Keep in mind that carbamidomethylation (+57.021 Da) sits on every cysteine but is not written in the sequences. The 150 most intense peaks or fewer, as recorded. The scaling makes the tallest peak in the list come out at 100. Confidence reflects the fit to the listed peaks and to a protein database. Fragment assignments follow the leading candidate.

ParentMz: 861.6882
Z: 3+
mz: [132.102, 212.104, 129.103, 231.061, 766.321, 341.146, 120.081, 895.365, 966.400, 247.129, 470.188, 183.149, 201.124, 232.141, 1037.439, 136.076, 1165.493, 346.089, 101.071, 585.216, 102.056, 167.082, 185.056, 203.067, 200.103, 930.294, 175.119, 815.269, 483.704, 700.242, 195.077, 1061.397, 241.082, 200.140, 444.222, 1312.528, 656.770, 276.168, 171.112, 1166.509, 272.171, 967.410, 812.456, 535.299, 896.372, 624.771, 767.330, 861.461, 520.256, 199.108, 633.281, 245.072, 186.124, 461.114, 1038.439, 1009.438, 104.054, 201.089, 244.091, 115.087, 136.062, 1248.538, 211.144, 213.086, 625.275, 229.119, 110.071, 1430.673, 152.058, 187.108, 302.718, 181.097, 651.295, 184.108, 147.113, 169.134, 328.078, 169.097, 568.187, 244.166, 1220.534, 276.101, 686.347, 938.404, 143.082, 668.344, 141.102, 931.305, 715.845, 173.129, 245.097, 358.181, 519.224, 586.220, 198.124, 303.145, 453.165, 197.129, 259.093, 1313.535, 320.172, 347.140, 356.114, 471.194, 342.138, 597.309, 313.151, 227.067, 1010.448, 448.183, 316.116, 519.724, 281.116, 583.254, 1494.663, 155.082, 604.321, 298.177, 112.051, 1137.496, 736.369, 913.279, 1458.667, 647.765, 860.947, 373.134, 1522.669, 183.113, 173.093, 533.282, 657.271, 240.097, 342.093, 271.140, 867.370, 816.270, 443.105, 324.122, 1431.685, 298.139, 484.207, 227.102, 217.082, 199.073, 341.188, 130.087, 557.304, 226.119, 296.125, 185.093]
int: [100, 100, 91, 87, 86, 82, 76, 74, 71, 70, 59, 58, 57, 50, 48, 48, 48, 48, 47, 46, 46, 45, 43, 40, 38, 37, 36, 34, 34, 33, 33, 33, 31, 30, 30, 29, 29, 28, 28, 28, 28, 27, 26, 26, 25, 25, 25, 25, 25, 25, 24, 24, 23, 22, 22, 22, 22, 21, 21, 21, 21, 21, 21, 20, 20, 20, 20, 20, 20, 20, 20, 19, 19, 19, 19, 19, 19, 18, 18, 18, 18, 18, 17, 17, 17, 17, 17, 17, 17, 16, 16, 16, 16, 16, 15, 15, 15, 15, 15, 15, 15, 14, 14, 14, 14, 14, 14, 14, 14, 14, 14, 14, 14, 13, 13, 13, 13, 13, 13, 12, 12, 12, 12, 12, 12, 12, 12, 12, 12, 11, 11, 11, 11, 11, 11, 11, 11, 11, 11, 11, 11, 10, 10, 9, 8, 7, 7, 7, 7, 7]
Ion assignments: 132.102 y1 +L, 247.129 y2 +D, 1061.397 y9, 320.172 b2 +YR, 520.256 b4 +AE, 651.295 b5 +M, 766.321 b6 +D, 895.365 b7 +E, 448.183 b7++, 966.400 b8 +A, 483.704 b8++, 1037.439 b9 +A, 519.224 b9++, 1165.493 b10 +Q, 583.254 b10++, 1312.528 b11 +M(+15.99), 656.770 b11++, 1522.669 b13 +PL, 229.119 y2-H2O, 303.145 b2-NH3, 633.281 b5-H2O, 1248.538 b11-CH4SO, 647.765 b11-H2O++, 1458.667 b13-CH4SO, 867.370 a7, 938.404 a8, 1009.438 a9, 1137.496 a10, 271.140 AAQ internal, 316.116 DEA internal, 341.146 PNE internal, 346.089 DDD internal, 347.140 AQM(+15.99) internal, 358.181 M(+15.99)PL internal, 373.134 NEE internal, 461.114 DDDD internal, 470.188 PNEE internal, 585.216 PNEED internal, 700.242 PNEEDD internal, 101.071 imm(Q), 102.056 imm(E), 104.054 imm(M), 136.076 imm(Y), 471.194 PNEE internal M+1, 484.207 b8++ M+1, 519.724 b9++ M+1, 586.220 PNEED internal M+1, 657.271 b11++ M+1, 767.330 b6 M+1, 896.372 b7 M+1, 967.410 b8 M+1, 1010.448 a9 M+1, 1038.439 b9 M+1, 1313.535 b11 M+1
Putative IDs: {"YRAEMDEAAQM(+15.99)PLPNEEDDDDL": "99%"}
Modified residues: oxidation on M11; Elemental formula: C105H159N27O45S2; Precursor mass error: +0.1 ppm; Explained intensity: 42%; Bonds covered: 12 of 21; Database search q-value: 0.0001; From protein: GTP-binding nuclear protein GSP1/Ran (ran, Q7RVL0); Residues: 194-215; Protein's organism: Neurospora crassa; Measured neutral mass: 2582.043 Da

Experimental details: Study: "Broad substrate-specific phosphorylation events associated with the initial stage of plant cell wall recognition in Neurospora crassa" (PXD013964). The sample comes from Neurospora crassa. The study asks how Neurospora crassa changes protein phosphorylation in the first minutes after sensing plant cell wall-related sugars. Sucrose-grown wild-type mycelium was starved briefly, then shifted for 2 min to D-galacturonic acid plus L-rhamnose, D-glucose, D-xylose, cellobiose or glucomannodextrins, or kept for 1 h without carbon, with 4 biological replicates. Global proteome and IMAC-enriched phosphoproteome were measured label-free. The sample: strain: FGSC 2489; genotype: wild type; medium: Vogel's salts, pre-grown on 2% sucrose; treatment: D-galacturonic acid + L-rhamnose; dose: 1 mM each; time: 2 minute; extract: IMAC phosphopeptide enrichment. The protease used was trypsin. Tandem mass spectra were obtained on Q Exactive.